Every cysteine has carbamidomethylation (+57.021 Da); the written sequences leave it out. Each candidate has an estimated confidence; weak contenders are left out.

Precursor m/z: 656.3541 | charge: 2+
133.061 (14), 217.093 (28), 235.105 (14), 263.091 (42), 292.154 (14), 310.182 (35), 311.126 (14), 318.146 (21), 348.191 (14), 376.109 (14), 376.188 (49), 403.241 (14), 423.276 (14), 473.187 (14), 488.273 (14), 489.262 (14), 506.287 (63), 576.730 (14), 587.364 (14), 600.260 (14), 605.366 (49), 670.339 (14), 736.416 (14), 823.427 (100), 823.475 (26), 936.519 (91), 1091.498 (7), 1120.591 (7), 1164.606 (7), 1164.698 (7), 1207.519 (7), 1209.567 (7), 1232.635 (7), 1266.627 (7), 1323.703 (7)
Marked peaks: 310.18 [y2 +YK]; 506.29 [y4 +PV]; 605.37 [y5 +V]; 736.42 [y6 +M]; 823.43 [y7 +S]; 936.52 [y8 +I]; 376.19 [b3 +FDI]; 489.26 [b4 +I]; 235.11 [a2]; 348.19 [a3]; 318.15 [int. SMV]
Shortlist:
1. FDIISMVPVYK (99%)
Modified residues: none
Molecular formula: C63H98N12O16S
Calculated mass: 1310.6944 Da
Precursor error: -0.6 ppm
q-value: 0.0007
Precursor neutral mass: 1310.694 Da
Order taken from the database: F1-I3, P8-V9, Y10-K11

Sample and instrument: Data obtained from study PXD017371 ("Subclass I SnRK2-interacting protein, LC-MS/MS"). This sample is of Arabidopsis thaliana origin. Co-IP with anti-GFP MicroBeads, in-gel Trypsin/Lys-C digestion, GL-Tip SDB/GC desalting; nanoLC (C18 monolithic column) with TripleTOF 5600, top 20 data-dependent MS/MS. Recorded for this sample: material: seedlings, GFP immunoprecipitate; extract: anti-GFP co-immunoprecipitation. Proteins were subjected to digestion with trypsin. What were the spectra measured on? TripleTOF 5600.